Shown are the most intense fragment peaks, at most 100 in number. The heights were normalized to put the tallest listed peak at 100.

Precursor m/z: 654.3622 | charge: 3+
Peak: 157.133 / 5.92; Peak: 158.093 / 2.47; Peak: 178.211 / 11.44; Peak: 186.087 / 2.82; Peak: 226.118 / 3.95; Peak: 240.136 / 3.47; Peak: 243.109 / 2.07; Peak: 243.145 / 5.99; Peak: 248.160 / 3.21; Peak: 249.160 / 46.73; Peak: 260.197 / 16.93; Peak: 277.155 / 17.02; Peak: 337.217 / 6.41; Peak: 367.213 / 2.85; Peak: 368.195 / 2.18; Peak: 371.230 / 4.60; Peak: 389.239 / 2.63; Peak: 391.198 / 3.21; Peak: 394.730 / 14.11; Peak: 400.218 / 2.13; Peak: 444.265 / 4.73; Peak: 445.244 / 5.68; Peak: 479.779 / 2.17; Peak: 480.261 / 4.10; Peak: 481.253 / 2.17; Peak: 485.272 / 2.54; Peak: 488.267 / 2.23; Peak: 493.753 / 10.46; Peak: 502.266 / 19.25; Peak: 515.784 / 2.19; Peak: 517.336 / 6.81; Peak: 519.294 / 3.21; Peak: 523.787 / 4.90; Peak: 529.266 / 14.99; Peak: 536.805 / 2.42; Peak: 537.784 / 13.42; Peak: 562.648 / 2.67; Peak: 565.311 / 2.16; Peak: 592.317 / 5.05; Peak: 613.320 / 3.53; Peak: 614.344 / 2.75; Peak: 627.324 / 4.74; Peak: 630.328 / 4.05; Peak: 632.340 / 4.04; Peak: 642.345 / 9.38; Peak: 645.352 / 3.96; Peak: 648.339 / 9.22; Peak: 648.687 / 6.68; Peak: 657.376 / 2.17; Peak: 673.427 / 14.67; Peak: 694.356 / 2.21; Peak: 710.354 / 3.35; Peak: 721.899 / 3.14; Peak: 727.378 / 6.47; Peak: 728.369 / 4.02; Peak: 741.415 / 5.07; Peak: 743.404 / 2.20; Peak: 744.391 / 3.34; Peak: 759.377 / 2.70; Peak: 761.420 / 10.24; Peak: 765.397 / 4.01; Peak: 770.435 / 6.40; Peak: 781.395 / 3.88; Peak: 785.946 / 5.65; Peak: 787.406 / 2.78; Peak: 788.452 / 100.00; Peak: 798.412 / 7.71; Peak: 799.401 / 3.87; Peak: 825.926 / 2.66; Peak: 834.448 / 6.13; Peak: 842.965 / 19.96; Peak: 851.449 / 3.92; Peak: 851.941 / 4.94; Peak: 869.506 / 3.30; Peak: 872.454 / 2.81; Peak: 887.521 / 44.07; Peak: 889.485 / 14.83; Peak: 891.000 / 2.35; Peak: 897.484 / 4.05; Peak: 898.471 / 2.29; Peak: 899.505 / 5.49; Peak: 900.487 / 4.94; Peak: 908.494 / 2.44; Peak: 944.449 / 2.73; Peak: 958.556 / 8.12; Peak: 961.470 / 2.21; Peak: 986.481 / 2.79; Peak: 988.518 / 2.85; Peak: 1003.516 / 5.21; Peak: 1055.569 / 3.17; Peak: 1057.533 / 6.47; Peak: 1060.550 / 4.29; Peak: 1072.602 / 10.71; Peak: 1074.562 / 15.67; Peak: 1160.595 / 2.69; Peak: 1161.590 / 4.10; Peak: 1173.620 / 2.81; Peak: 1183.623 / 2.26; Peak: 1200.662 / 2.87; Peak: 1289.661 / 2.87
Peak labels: 260.197 y2 +IK, 389.239 y3 +E, 517.336 y4 +K, 673.427 y6 +GV, 337.217 y6++, 277.155 b2 +YL, 391.198 b3 +N, 519.294 b4 +K, 648.339 b5 +E, 761.420 b6 +I, 889.485 b7 +Q, 445.244 b7++, 1003.516 b8 +N, 502.266 b8++, 1074.562 b9 +A, 537.784 b9++, 1173.620 b10 +V, 371.230 y3-H2O, 770.435 y7-NH3, 869.506 y8-NH3, 630.328 b5-H2O, 743.404 b6-H2O, 744.391 b6-NH3, 872.454 b7-NH3, 493.753 b8-NH3++, 1057.533 b9-NH3, 529.266 b9-NH3++, 249.160 a2, 485.272 LNKE internal
Best hit: YLNKEIQNAVNGVKEIK isolated at M+1
Certainty: 90%
Monoisotopic mass: 1959.0789 Da | Observed mass: 1960.065 Da (M+1 peak) | Order not fixed by the main ion series: Y1-L2, G12-V13, I16-K17

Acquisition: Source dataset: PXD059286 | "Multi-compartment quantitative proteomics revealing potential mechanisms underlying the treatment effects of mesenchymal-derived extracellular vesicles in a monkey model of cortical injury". The sample under study is from Macaca mulatta. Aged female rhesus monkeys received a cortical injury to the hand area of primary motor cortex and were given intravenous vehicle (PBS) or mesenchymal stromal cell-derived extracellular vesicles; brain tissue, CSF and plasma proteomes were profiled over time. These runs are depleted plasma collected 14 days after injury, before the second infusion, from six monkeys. Sample conditions: material: depleted plasma; health: cortical injury of primary motor cortex; time: 14 days after injury (before second infusion). Enzyme used for proteolysis: trypsin. Spectra from Orbitrap Fusion Lumos, fragmentation method HCD.